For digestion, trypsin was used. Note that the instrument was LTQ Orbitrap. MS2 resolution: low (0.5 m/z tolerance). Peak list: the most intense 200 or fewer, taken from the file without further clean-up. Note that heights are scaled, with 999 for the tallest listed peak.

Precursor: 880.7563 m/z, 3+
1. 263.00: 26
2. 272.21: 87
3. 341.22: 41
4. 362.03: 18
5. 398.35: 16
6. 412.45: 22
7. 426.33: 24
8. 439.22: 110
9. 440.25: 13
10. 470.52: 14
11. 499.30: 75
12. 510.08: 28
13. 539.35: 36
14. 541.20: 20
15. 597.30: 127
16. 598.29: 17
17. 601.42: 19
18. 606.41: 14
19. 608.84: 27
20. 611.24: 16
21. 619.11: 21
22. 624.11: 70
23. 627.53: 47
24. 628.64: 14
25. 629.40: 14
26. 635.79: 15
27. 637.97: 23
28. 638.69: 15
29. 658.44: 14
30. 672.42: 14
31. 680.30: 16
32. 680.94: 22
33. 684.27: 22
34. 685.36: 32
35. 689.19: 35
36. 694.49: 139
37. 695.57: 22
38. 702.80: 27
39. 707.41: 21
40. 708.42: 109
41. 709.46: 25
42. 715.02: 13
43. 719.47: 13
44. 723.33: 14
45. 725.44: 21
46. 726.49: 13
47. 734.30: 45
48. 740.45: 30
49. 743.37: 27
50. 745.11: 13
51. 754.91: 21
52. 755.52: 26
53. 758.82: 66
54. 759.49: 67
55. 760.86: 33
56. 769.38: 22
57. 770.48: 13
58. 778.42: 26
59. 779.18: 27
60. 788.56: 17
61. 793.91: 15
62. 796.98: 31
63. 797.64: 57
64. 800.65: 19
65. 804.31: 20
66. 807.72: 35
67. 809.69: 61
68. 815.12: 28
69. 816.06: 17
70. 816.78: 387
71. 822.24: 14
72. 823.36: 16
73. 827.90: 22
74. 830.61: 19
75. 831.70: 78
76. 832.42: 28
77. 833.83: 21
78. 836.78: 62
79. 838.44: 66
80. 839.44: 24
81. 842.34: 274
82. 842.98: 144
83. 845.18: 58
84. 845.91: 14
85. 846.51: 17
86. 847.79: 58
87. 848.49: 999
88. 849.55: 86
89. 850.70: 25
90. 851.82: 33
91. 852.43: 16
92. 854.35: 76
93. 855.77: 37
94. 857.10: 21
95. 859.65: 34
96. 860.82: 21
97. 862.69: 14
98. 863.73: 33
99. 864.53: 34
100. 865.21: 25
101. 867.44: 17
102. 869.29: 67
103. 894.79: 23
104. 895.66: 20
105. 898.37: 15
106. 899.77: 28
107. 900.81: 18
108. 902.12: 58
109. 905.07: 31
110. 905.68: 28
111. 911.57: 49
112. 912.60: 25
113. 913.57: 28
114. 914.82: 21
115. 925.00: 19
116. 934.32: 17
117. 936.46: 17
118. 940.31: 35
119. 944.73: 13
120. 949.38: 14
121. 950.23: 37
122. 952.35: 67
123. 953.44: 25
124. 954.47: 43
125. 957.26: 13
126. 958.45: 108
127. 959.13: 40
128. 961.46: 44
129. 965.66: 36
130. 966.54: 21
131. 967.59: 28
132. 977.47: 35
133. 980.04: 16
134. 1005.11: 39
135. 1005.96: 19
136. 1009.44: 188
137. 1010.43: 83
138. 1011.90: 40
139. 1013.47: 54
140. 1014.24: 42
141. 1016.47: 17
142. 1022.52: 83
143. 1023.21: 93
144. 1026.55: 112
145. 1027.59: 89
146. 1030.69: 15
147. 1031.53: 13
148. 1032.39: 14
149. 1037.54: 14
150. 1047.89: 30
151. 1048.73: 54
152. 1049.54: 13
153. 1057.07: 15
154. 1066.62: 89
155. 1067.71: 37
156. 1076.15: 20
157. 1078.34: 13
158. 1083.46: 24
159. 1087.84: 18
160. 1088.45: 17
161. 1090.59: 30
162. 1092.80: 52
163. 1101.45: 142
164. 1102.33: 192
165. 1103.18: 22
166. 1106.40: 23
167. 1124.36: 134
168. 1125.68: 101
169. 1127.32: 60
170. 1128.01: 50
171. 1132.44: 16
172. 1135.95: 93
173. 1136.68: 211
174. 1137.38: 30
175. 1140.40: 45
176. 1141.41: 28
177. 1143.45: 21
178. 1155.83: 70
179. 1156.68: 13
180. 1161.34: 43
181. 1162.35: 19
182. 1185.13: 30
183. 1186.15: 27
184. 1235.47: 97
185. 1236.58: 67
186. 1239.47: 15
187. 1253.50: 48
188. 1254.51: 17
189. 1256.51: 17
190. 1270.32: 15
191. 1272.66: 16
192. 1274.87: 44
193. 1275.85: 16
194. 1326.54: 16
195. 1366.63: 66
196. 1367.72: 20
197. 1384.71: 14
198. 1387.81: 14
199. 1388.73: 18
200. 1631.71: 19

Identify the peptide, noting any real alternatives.
DFVKEDDKALLIEDGGGLQSAS(+79.97)PR
Match confidence: almost certain, 98%

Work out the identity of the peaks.
272.21 (y2); 341.22 (y3-H3PO4); 439.22 (y3); 440.25 (y3 iso1); 499.30 (y5-H3PO4); 597.30 (y5); 598.29 (y5 iso1); 694.49 (b12++); 734.30 (b6); 796.98 (y15++); 816.78 (b14++); 838.44 (y7); 839.44 (y7 iso1); 848.49 (p-H3PO4+++); 911.57 (y10-H3PO4); 912.60 (y10-H3PO4 iso1); 958.45 (b18++); 977.47 (b8); 1009.44 (y10); 1010.43 (y10 iso1); 1022.52 (b19++); 1026.55 (y11-H3PO4); 1027.59 (y11-H3PO4 iso1); 1101.45 (b21++); 1124.36 (y11); 1135.95 (b22-H3PO4++); 1253.50 (y12); 1254.51 (y12 iso1); 1366.63 (y13); 1367.72 (y13 iso1)